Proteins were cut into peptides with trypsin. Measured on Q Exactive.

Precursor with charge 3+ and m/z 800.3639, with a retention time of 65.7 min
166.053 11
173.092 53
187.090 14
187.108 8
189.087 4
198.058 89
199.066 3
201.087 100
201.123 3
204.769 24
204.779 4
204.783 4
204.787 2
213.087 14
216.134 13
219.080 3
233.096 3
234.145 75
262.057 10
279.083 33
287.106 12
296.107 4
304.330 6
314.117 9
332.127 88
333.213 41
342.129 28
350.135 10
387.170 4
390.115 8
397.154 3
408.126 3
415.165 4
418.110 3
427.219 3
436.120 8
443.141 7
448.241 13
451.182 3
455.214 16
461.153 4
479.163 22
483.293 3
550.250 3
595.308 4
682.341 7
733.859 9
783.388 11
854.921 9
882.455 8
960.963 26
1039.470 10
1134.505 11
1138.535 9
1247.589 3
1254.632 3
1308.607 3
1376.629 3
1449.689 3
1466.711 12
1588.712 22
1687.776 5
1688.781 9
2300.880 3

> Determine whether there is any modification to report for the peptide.
The answer is yes: oxidation on M4.

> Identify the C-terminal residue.
Residue: lysine (K).

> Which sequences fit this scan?
AEMM[Oxidation]PDELPDRSEVTSFDVSK (prob. 99%)

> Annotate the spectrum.
ion	m/z
y2	234.145
y3	333.213
y4	448.241
y5	595.308
y6	682.341
y7	783.388
y8	882.455
y11	1254.632
y13	1466.711
y13++	733.859
y15++	854.921
y17++	960.963
b2	201.087
b3	332.127
b4	479.163
y2-H2O	216.134
y13-NH3	1449.689
b3-H2O	314.117
b4-CH4SO	415.165
b4-H2O	461.153
a2	173.092
internal VS	187.108
internal TS	189.087
internal VT	201.123
internal PD	213.087
internal MM[Oxidation]	279.083
internal PDE	342.129
internal SFD	350.135
internal EMM[Oxidation]-H2O	390.115
internal EMM[Oxidation]	408.126
internal TSFD	451.182
internal PDEL	455.214

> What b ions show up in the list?
b2, b3 and b4.